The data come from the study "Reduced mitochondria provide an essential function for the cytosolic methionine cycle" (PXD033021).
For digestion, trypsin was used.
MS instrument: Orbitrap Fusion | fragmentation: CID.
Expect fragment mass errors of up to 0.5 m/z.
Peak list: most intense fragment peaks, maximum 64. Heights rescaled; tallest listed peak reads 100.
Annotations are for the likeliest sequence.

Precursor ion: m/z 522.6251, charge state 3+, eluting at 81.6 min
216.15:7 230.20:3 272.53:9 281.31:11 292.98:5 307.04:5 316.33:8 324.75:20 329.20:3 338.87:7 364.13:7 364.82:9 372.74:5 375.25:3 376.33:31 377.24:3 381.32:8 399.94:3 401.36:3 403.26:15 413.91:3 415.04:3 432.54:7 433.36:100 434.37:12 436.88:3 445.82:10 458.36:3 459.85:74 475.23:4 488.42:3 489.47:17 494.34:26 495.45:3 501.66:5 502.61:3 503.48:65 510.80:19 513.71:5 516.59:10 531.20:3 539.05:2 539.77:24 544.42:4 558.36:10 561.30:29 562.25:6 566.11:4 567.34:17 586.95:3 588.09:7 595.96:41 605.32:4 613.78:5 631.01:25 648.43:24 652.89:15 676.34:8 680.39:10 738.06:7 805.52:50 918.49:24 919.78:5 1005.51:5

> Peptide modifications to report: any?
Reportable modification: yes; a TMT 6/10/11-plex tag on the N-terminus, oxidation on M2 and a TMT 6/10/11-plex tag on K10.

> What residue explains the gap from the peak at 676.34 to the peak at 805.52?
The distance between the peaks is 129.18, which fits the residue mass of glutamate (E), 129.04.

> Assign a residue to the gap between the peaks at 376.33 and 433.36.
Gap 57.03: glycine (G), residue mass 57.02.

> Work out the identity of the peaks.
m/z 281.31: y3++
m/z 324.75: y4++
m/z 376.33: y1
m/z 377.24: y1 iso1
m/z 381.32: y5++
m/z 403.26: b5++
m/z 433.36: y2
m/z 434.37: y2 iso1
m/z 445.82: y6++
m/z 459.85: b6++
m/z 494.34: b7-H2O++
m/z 503.48: b7++
m/z 558.36: b8-H2O++
m/z 561.30: y3
m/z 562.25: y3 iso1
m/z 567.34: b8++
m/z 595.96: b9++
m/z 605.32: b3
m/z 648.43: y4
m/z 676.34: b4
m/z 805.52: b5
m/z 918.49: b6
m/z 1005.51: b7

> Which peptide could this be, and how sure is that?
[TMT6plex]-DM[Oxidation]LAEISQGK[TMT6plex], confident

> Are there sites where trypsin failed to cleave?
Missed cleavages: none.